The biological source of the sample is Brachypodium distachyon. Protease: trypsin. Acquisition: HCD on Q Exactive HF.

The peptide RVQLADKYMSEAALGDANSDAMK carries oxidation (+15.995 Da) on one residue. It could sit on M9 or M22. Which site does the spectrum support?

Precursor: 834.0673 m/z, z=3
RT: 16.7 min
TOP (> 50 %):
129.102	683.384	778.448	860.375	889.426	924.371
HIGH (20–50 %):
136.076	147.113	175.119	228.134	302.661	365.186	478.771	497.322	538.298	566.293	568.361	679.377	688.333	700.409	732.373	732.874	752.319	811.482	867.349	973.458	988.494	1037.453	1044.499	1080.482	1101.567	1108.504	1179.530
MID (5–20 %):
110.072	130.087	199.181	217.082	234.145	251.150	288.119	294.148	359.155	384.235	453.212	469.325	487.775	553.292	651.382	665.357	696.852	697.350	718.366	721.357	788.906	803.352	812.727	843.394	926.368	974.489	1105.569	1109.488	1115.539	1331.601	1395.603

With the modification at M22, the peptide reads RVQLADKYMSEAALGDANSDAM[Oxidation]K. The ion evidence from y9 at 924.371, y10 at 1037.453 and y11 at 1108.504 matches a modified M22 and not a modification on M9.

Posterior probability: 99%
Annotated peaks:
y1-H2O	129.102
y1-NH3	130.087
imm. Y	136.076
y1	147.113
int. SE	217.082
int. VQ	228.134
int. SEA	288.119
y2	294.148
int. SEAA	359.155
y3	365.186
b3	384.235
a4	469.325
b8-H2O²⁺	478.771
b8²⁺	487.775
b4	497.322
b9²⁺	553.292
b5	568.361
b6	683.384
b12-NH3²⁺	688.333
b12²⁺	696.852
b12²⁺ isotope	697.350
b13²⁺	732.373
b13²⁺ isotope	732.874
y7	752.319
b14²⁺	788.906
y8-CH4SO	803.352
b7	811.482
parent-CH4SO³⁺	812.727
y9-CH4SO	860.375
y8	867.349
y9	924.371
y10-CH4SO	973.458
y10	1037.453
y11-CH4SO	1044.499
b9	1105.569
y11	1108.504
y12-CH4SO	1115.539
y12	1179.530
y14-CH4SO	1331.601
y14	1395.603